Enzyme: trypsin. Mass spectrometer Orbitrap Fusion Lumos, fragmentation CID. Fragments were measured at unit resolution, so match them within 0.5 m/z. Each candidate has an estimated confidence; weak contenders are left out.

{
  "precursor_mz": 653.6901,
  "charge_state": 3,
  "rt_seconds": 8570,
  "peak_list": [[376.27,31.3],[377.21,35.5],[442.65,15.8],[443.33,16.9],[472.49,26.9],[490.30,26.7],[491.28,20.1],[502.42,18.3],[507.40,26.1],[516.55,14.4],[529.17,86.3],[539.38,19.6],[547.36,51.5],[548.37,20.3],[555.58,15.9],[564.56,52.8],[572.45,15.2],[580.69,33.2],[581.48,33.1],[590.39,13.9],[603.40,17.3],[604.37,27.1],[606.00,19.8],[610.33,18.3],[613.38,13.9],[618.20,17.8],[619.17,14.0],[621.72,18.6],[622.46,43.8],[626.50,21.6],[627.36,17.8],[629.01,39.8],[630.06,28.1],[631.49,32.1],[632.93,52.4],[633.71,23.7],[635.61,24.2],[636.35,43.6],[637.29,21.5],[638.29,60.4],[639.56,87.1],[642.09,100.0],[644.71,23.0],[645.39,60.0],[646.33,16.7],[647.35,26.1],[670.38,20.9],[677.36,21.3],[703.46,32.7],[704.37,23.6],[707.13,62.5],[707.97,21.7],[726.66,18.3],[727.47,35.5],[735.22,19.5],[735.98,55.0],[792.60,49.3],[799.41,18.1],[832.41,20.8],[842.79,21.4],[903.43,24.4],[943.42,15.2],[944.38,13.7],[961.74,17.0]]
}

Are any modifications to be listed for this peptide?
Yes, the peptide has a TMT 6/10/11-plex tag on the N-terminus.

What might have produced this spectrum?
1) [TMT6plex]-ASMQPAQIAEGVGITTR	0.99

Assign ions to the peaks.
377.21,y(3)
490.30,y(4)
529.17,b(8)++
547.36,y(5)
548.37,y(5) M+1
564.56,b(9)++
629.01,b(10)++
647.35,b(4)
703.46,y(7)
707.13,b(12)++
832.41,y(8)
842.79,b(15)++
903.43,y(9)
943.42,b(7)

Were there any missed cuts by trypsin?
No missed sites.

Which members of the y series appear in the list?
y3, y4, y5, y7, y8 and y9.

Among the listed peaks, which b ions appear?
b4, b7, b8, b9, b10, b12 and b15.

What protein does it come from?
Nuclear mitotic apparatus protein 1 (Numa1, E9Q7G0), residues 1950 to 1966.